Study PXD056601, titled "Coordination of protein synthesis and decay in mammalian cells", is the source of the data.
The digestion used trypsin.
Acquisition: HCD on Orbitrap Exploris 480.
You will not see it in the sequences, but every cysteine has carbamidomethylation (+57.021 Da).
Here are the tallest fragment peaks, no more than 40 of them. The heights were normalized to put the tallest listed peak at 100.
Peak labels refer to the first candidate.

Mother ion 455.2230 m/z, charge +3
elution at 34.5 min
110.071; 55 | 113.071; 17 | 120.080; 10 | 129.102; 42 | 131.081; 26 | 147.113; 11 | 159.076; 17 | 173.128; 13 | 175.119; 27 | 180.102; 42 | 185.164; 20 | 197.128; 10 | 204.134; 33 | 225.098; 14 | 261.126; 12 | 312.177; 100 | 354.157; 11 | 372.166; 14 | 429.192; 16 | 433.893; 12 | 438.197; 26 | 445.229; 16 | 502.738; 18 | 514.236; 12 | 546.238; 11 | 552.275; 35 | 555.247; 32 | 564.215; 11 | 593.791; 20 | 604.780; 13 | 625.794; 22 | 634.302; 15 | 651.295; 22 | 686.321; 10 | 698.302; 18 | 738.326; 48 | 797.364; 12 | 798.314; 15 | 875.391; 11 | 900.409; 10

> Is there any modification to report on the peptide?
Yes. On the peptide: oxidation on M2.

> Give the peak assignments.
147.113 (y1), 204.134 (y2), 445.229 (y8++), 502.738 (y9++), 552.275 (y10++), 625.794 (y11++), 261.126 (b2), 129.102 (y1-H2O), 593.791 (y11-CH4SO++), 197.128 (b2-CH4SO), 514.236 (b5-H2O), 433.893 (precursor-CH4SO+++)

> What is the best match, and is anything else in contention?
LM[Oxidation]VDGDRNKDGK
Certainty: 0.90

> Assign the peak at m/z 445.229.
Assignment for m/z 445.229: y8++, i.e. the last 8 residues (GDRNKDGK), charge 2+.